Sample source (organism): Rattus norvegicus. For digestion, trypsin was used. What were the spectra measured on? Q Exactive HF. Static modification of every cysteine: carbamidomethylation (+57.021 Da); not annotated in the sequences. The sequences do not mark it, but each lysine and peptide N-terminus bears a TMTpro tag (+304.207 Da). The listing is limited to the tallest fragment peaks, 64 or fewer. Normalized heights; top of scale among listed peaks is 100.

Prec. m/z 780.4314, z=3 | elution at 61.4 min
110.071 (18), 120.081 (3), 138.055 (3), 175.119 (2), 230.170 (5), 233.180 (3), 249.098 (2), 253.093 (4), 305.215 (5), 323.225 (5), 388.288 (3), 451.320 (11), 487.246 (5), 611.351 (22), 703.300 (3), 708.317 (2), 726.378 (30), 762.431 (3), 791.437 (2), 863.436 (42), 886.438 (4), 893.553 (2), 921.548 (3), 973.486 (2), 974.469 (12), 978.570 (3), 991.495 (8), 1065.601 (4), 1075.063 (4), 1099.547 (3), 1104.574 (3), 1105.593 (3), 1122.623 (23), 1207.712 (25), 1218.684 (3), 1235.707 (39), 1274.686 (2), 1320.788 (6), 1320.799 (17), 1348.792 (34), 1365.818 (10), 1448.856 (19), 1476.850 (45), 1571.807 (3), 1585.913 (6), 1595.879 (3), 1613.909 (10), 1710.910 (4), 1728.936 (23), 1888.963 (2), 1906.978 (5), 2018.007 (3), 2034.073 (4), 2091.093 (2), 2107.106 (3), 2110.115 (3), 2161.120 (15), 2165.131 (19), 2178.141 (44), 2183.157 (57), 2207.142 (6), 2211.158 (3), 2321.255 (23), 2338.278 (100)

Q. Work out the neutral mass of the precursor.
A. 2338.272 Da [(m/z − 1.00728) × 3].

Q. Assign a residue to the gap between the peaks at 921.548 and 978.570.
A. Measured gap 57.022 versus residue mass 57.021: a match to glycine (G).

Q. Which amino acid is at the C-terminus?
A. K, that is, lysine.

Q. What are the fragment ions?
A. 451.320 (y1); 611.351 (y2); 726.378 (y3); 863.436 (y4); 991.495 (y5); 1104.574 (y6); 1274.686 (y8); 921.548 (b5); 978.570 (b6); 1065.601 (b7); 1122.623 (b8); 1235.707 (b9); 1348.792 (b10); 1476.850 (b11); 1613.909 (b12); 1728.936 (b13); 1888.963 (b14); 973.486 (y5-H2O); 974.469 (y5-NH3); 487.246 (y5-H2O^2+); 791.437 (b4-NH3); 1105.593 (b8-NH3); 1218.684 (b9-NH3); 1710.910 (b13-H2O); 893.553 (a5); 1207.712 (a9); 1320.799 (a10); 1448.856 (a11); 1585.913 (a12); 253.093 (int(HD)); 110.071 (H immonium); 120.081 (F immonium); 305.215 (cleaved tag)

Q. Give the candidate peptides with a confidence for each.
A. RAEFLGSGLLQHDCK
Conf.: confident
Could also be: none

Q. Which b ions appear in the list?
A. b5, b6, b7, b8, b9, b10, b11, b12, b13 and b14.

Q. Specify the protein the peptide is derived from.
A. Long-chain-fatty-acid--CoA ligase 6 (Acsl6, P33124), residues 129 to 143.

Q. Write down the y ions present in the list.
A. y1, y2, y3, y4, y5, y6 and y8.

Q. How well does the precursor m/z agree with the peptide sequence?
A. The error is +0.5 ppm, given a calculated m/z of 780.4310.